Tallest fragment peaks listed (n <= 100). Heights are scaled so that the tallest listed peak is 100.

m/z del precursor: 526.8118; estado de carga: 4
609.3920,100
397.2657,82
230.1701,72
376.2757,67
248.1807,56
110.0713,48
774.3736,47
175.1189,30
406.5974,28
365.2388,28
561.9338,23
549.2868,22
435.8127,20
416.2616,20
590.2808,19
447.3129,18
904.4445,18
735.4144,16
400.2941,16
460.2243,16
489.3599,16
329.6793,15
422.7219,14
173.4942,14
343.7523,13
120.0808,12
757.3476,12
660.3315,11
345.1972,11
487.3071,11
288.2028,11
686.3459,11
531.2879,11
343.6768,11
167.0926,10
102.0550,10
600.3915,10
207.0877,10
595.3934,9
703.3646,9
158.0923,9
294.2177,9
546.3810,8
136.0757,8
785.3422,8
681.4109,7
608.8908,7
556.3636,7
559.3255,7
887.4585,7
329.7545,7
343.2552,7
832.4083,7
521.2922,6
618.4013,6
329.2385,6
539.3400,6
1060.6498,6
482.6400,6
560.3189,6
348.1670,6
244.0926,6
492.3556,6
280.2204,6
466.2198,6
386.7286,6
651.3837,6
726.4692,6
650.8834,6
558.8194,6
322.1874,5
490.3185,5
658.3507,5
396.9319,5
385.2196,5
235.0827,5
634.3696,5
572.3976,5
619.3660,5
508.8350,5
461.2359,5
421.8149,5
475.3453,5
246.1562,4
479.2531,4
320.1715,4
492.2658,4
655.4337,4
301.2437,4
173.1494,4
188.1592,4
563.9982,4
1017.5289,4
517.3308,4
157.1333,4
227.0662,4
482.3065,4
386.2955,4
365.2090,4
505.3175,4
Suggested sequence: [TMT6plex]-K[TMT6plex]VLAID[Dehydrated]HLNEDQLR, probability 85%
Molecular formula: C88[13C]8H160N24[15N]2O26
Bonds covered: 12 of 13
From protein: Troponin T, cardiac muscle (Tnnt2, H8WGD3)
Protein positions: 226-239
Protein's organism: Sus scrofa
Explained peaks: y1 175.12; y2 288.20; y3 416.26; y4 531.29; y5 660.33; y6 774.37; y7 887.46; b1^2 294.22; b2^2 343.75; b3^2 400.29; b4^2 435.81; b5^2 492.36; b7^2 609.39; b7^3 406.60; b9^3 482.31; y1-NH3 158.09; y6-NH3 757.35; b7-H2O^2 600.39; internal ID[Dehydrated]H 348.17; imm E 102.06; imm H 110.07; tag ion 230.17; b9^3 M+1 482.64

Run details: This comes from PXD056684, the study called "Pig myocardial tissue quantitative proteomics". This one is from Sus scrofa domesticus. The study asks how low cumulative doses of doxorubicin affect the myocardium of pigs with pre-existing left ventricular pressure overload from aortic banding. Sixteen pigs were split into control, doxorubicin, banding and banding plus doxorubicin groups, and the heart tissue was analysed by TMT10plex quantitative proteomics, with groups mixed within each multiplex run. Experimental condition: strain: Large White; material: myocardial tissue. Proteins were cut into peptides with trypsin. Run on Orbitrap Fusion, fragmented with HCD.